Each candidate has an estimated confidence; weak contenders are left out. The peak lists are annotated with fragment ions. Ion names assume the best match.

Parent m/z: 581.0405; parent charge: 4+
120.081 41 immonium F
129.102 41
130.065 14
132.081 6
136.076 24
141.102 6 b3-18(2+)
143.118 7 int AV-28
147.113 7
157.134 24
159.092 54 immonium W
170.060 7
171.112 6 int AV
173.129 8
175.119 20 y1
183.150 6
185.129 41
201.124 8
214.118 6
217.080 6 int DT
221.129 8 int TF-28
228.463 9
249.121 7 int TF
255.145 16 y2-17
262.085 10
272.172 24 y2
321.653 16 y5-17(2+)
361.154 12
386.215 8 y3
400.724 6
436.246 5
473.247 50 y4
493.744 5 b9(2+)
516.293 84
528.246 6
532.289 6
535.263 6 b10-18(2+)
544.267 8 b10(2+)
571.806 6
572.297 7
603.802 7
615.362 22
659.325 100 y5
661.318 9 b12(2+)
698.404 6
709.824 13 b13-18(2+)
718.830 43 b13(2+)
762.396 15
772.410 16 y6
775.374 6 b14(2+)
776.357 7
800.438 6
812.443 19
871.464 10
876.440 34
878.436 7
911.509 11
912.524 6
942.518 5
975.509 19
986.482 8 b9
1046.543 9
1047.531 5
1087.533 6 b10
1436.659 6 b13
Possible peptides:
1. KAVEKGEEDTFSDLIWSNPR: almost certain
Modifications: none
Formula: C102H157N27O35
Calculated monoisotopic mass: 2320.1335 Da
Explained intensity: 48%

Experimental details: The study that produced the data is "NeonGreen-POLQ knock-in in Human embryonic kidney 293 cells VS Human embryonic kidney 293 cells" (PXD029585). Organism(s): Homo sapiens. The sample: strain: HEK-293T; material: nuclear extract; extract: mNeonGreen-Trap immunoprecipitation. Digestion protease: trypsin. Setup: Orbitrap Exploris 480, HCD.